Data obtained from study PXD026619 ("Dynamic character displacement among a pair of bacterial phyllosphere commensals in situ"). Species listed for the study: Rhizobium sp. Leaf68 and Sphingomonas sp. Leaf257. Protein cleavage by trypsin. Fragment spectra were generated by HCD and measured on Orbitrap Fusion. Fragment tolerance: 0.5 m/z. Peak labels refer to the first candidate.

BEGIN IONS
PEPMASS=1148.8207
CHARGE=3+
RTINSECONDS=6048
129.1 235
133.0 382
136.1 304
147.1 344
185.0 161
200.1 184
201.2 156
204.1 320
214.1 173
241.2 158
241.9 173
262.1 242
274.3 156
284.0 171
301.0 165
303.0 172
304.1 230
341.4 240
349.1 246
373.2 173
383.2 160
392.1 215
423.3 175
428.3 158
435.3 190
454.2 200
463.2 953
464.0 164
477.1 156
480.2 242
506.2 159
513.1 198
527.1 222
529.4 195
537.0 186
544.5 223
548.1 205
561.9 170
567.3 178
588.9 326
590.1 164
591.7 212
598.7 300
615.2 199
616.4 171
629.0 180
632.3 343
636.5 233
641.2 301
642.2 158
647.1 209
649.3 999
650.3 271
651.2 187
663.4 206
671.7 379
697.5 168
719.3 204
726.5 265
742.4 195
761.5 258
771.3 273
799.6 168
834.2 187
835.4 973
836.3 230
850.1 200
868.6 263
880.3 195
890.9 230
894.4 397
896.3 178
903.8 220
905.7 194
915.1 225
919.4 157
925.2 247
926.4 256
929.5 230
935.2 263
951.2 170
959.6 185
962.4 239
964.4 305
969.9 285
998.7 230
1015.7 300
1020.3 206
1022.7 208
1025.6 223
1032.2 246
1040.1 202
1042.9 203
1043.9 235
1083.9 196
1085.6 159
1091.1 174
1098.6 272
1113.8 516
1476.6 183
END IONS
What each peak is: y1 (147.1) | y2 (262.1) | y3 (349.1) | y4 (463.2) | y5 (649.3) | y6 (835.4) | y8 (1085.6) | y10^2 (671.7) | b2 (200.1) | b4 (428.3) | b7 (761.5) | y5-17 (632.3) | imm Y (136.1) | y5+i (650.3) | y6+i (836.3)
Interpretation: AKLDGLYEC[+57.0215]ILC[+57.0215]AC[+57.0215]C[+57.0215]STSC[+57.0215]PSYWWNSDK
Match confidence: firm, 99%
Alternative assignments: none found
Formula: C147H218N38O48S5 | Explained intensity: 25% | Bond coverage: 11 of 27 | Precursor neutral mass: 3443.440 Da